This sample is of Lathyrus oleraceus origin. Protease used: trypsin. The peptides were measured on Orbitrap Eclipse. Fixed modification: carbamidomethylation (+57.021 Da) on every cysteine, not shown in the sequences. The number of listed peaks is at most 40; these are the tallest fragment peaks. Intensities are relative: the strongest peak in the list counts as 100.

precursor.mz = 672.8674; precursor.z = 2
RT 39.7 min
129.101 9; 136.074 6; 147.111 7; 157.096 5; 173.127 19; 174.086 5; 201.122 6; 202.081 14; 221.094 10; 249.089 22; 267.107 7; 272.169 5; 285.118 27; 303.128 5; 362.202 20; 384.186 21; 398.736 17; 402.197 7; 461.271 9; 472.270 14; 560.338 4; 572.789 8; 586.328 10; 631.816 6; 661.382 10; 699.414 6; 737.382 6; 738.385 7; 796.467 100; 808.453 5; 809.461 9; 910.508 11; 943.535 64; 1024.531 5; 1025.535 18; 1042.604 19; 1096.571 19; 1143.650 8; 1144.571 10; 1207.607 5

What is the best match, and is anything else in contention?
NSTVFPLGEKPR
Match probability: 99%
Next best: none

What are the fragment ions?
- internal TV-CO, 173.127
- a2, 174.086
- internal TV, 201.122
- b2, 202.081
- y2, 272.169
- b3-H2O, 285.118
- b3, 303.128
- b4-H2O, 384.186
- y7²⁺, 398.736
- b4, 402.197
- y8²⁺, 472.270
- y5, 586.328
- y6, 699.414
- y7, 796.467
- y8, 943.535
- y9, 1042.604
- y10, 1143.650
Probably mixed in: M(ox)TADTFTVVSQK (2+), giving y1 147.111, b2 249.089, y3 362.202, y4 461.271, y5 560.338, y6 661.382, y7 808.453, y9 1024.531